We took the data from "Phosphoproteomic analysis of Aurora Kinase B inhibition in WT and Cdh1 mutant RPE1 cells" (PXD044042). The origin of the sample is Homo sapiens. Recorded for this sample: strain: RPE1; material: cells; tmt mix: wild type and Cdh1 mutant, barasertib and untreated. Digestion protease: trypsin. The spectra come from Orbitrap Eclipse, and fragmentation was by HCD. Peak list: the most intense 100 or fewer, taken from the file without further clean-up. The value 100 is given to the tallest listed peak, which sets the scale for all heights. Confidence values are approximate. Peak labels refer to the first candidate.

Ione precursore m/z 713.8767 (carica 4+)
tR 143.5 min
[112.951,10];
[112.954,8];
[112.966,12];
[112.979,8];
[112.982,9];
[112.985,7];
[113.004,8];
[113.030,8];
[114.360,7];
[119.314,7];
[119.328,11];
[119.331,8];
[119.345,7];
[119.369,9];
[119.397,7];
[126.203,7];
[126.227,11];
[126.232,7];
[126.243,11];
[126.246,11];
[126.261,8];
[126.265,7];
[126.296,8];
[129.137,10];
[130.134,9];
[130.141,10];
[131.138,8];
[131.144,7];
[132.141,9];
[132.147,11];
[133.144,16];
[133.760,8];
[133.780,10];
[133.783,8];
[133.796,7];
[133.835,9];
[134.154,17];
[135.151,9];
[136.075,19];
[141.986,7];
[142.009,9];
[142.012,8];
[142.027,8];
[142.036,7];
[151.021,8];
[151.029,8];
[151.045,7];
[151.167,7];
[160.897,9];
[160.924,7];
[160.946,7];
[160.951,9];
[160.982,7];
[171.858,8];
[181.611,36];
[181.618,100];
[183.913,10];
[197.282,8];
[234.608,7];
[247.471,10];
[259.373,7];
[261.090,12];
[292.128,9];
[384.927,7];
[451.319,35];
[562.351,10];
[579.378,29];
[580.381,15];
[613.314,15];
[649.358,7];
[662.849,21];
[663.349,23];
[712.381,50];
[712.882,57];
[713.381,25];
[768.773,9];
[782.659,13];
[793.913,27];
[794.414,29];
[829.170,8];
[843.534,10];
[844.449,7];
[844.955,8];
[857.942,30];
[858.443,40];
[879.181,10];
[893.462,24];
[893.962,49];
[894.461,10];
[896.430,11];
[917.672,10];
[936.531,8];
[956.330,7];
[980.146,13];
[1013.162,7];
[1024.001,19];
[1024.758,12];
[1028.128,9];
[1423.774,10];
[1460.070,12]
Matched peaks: 129.137 reporter; 130.134 reporter; 130.141 reporter; 131.138 reporter; 131.144 reporter; 132.141 reporter; 132.147 reporter; 133.144 reporter; 134.154 reporter; 135.151 reporter; 136.075 imm. Y; 451.319 y(1); 562.351 y(2)-NH3; 579.378 y(2); 580.381 y(2) iso1; 613.314 b(7)^2; 662.849 b(8)^2; 663.349 b(8)^2 iso1; 793.913 b(10)^2; 794.414 b(10)^2 iso1; 857.942 b(11)^2; 858.443 b(11)^2 iso1; 893.462 b(12)^2; 893.962 b(12)^2 iso1; 894.461 b(12)^2 iso2; 936.531 y(5)
Leading candidate: (+304.21)-IMDRFEEVVYQAMEEVQK(+304.21)
ID confidence: almost certain, 99%
Alternative assignments: none
Error: +1.1 ppm
Matched intensity: 36%
Bond coverage: 8 of 17
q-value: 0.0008
From protein: Transforming acidic coiled-coil-containing protein 3 (TACC3, Q9Y6A5)
Location: 675-692
Organism: Homo sapiens
Residues whose order the peaks leave open: I1-E7, V9-Y10, E14-V16